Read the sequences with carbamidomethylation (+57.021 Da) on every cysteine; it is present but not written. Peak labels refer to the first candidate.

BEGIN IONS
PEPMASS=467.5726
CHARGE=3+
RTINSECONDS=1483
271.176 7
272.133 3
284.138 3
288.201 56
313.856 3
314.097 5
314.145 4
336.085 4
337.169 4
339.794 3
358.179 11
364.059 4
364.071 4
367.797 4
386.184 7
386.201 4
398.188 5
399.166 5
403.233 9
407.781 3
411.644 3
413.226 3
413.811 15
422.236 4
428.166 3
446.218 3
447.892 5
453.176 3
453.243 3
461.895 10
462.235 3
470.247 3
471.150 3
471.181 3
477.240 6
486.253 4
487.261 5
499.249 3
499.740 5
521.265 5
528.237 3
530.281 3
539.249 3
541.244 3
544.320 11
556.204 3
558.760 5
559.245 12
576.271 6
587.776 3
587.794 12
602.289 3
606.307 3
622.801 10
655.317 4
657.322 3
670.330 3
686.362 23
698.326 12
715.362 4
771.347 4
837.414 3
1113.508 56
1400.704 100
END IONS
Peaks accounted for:
288.201 y2
403.233 y3
686.362 y5
559.245 b5
715.362 b6
358.179 b6^2+
499.740 b8^2+
1113.508 b9
271.176 y2-NH3
386.201 y3-NH3
413.226 y6-NH3^2+
470.247 y7-H2O^2+
521.265 y8-NH3^2+
541.244 b5-H2O
698.326 b6-NH3
398.188 b7-NH3^2+
461.895 parent-NH3^3+
1400.704 parent
272.133 int RD
284.138 int PW
399.166 int PWD
Candidates:
#1 ARDTDRPWDLR, probability 0.90
Mods: none; Chemical formula: C59H93N21O19; Explained intensity: 63%; Bonds covered: 4 of 10; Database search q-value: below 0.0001; Protein's organism: Caulobacter vibrioides; Measured neutral mass: 1399.696 Da; Order taken from the database: A1-D5, P7-W8, L10-R11

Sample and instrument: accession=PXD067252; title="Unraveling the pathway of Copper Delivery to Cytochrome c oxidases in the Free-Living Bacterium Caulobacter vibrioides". The sample was obtained from Caulobacter vibrioides NA1000. Conditions of this sample: strain: NA1000; material: whole cells. enzyme=trypsin. Instrument used: timsTOF Pro.